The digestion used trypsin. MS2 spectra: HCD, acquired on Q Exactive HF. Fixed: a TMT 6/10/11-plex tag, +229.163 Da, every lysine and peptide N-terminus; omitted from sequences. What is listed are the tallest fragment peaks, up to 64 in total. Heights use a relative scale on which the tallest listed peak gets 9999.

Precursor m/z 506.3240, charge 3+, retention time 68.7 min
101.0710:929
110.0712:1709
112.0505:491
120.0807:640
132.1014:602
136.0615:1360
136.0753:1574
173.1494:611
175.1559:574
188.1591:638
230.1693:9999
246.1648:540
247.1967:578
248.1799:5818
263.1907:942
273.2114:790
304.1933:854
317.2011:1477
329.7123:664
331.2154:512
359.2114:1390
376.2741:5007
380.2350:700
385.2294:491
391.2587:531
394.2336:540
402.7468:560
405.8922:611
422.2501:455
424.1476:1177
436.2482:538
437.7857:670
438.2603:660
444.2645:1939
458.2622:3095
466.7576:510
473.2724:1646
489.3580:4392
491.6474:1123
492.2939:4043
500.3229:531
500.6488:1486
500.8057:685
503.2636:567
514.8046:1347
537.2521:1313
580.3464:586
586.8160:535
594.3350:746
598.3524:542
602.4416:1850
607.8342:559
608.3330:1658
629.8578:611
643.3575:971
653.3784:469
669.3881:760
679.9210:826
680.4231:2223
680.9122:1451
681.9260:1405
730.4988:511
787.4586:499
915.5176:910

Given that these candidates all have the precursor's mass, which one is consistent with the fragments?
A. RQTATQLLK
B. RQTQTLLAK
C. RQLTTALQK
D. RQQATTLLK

Result: A, RQTATQLLK. Matched b and y ions per candidate: 9 for A, 1 for B, 1 for C and 6 for D.

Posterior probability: 0.95
Fragment annotation: imm. Q 101.0710, intact tag 230.1693, y1+ 376.2741, b5-H2O++ 385.2294, b5++ 394.2336, b6++ 458.2622, y2+ 489.3580, prec-H2O+++ 500.3229, prec-NH3+++ 500.6488, b7++ 514.8046, b3-NH3+ 598.3524, y3+ 602.4416, b4-NH3+ 669.3881, y4+ 730.4988, b5+ 787.4586, b6+ 915.5176